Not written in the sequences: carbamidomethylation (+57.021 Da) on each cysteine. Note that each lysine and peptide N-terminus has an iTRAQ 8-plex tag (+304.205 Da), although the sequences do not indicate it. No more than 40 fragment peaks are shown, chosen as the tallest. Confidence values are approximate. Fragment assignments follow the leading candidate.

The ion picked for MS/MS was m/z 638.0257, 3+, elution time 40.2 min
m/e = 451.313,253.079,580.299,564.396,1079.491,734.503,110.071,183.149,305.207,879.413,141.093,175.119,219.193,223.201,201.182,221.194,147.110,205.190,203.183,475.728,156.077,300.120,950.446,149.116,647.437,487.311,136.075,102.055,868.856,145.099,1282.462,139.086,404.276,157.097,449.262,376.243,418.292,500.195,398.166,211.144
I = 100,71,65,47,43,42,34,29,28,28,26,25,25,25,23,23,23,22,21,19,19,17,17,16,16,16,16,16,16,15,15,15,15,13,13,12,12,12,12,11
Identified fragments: 451.313 y1 +K; 564.396 y2 +L; 734.503 y4 +GL; 449.262 b2 +GS; 580.299 b3 +M; 879.413 b6 +PSD; 950.446 b7 +A; 1079.491 b8 +E; 500.195 int(PSDAE); 102.055 Imm-E; 305.207 cleaved tag
Candidate peptides:
- GSMPSDAEVGLLK (0.99)
Chemical formula: C69[13C]14H142N20[15N]2O26S
Precursor error: -2.3 ppm
Cleavages seen: 8 of 12
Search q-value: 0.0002
Taxon: Penaeus vannamei

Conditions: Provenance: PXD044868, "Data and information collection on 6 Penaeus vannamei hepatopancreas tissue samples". Derived from Penaeus vannamei. The sample: material: hepatopancreas; treatment: white spot syndrome virus infection; time: 12 h post infection. Protease for the digest: trypsin. Acquisition instrument: Q Exactive HF.